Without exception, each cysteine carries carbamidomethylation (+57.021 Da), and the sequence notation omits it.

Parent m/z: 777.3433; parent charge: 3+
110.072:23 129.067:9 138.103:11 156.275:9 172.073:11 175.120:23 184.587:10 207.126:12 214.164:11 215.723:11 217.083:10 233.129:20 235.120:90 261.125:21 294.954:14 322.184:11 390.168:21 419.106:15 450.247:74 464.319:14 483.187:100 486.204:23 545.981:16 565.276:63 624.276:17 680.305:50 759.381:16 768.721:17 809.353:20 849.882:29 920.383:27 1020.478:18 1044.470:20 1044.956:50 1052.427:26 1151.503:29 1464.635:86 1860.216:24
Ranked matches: {"AGNPYEPHPSEVDQEDDQFR": 0.99}
Modified residues: none
Formula: C99H140N28O38
Cleavages seen: 12 of 19
Protein match: Calpain-8 (CAPN8, A6NHC0)
Organism: Homo sapiens
Observed mass: 2329.008 Da
Order not fixed by the main ion series: A1-G2, P4-E6, P7-H8, P9-E11, D13-Q14
Labelled peaks:
175.120,y1
322.184,y2
450.247,y3
565.276,y4
680.305,y5
809.353,y6
1052.427,y8
1151.503,y9
1464.635,y12
849.882,y14++
1044.470,y17++
129.067,b2
920.383,y7-NH3
486.204,b5-NH3
172.073,int(GN)
207.126,int(PH-CO)
217.083,int(SE)
233.129,int(PY-CO)
235.120,int(PH)
261.125,int(PY)
390.168,int(PYE)
110.072,imm. H

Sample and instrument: The sample derives from Homo sapiens. Fragmentation: HCD.